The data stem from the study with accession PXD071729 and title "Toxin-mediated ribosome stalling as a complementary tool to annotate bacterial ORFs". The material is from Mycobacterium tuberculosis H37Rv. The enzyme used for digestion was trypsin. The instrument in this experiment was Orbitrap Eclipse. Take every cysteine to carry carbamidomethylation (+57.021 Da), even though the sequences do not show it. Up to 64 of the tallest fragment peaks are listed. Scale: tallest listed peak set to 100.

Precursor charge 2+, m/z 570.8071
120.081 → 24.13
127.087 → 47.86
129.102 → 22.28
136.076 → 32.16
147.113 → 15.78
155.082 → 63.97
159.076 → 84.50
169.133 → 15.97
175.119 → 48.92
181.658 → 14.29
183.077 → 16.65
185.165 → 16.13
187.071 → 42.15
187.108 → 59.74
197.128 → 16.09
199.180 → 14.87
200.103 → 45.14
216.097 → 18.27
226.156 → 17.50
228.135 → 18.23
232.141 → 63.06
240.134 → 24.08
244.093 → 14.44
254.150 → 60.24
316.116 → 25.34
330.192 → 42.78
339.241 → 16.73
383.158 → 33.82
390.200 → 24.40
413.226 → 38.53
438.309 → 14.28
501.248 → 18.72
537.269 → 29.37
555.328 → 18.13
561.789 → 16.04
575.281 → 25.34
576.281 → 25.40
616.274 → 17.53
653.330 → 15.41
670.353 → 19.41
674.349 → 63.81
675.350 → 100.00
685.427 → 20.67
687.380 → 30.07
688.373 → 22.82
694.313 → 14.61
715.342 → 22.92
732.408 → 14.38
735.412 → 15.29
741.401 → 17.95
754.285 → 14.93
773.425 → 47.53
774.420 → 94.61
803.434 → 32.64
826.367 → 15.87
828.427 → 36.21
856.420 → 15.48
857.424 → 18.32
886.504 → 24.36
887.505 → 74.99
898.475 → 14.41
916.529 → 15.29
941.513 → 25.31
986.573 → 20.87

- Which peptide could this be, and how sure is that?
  {"AQIIVDYYR": "very strong, 99%"}

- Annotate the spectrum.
  y1 (175.119); y3 (501.248); y4 (616.274); y5 (715.342); y6 (828.427); y7 (941.513); b2 (200.103); b7 (803.434); b2-NH3 (183.077); immonium Y (136.076)
Likely co-fragmented peptide: GPVLVVVEDGR (2+), giving b2 (155.082); y2 (232.141); b3 (254.150); y5 (575.281); y6 (674.349); y8 (886.504)